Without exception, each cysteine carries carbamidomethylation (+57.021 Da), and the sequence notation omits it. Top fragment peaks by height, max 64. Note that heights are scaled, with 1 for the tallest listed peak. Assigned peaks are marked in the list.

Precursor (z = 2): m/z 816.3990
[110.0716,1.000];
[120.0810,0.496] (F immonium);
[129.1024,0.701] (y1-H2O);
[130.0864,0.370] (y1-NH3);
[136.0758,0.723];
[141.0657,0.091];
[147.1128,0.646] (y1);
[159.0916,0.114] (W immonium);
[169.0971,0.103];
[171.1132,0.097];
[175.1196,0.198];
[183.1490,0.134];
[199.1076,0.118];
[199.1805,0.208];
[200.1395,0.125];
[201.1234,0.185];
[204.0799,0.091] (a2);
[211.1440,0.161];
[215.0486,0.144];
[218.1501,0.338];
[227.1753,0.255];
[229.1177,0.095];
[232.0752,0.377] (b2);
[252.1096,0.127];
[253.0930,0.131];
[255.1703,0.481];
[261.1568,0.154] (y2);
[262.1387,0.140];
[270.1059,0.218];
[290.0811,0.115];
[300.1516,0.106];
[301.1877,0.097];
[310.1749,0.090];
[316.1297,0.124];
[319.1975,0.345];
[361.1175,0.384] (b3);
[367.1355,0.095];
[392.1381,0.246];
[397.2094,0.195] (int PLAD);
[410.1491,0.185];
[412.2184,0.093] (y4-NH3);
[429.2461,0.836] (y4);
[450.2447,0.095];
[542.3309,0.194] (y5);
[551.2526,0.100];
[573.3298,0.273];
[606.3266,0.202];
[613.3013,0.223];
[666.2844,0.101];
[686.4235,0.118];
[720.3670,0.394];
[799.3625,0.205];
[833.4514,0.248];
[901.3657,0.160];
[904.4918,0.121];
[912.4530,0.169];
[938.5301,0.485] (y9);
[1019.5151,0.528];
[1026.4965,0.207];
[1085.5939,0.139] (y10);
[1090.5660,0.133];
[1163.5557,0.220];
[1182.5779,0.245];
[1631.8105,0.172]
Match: ACEWFPLADLPANK (confidence 99%)
Molecular formula: C75H110N18O21S
Monoisotopic mass: 1630.7814 Da
Share of listed intensity explained: 34%
Backbone bonds with an ion: 8 of 13
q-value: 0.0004
Order not fixed by the main ion series: A1-C2, P6-D9, P11-A12

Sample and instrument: Organisms in this study: Spodoptera frugiperda and Trichoplusia ni. Sample details: strain: Sf21; material: cells; extract: tryptic peptides, high pH reversed-phase prefractionated; method: MaxQuant Andromeda peak list, HCD FTMS. The digesting enzyme was trypsin. Fragment peaks have been charge-reduced to 1+ wherever their charge could be determined.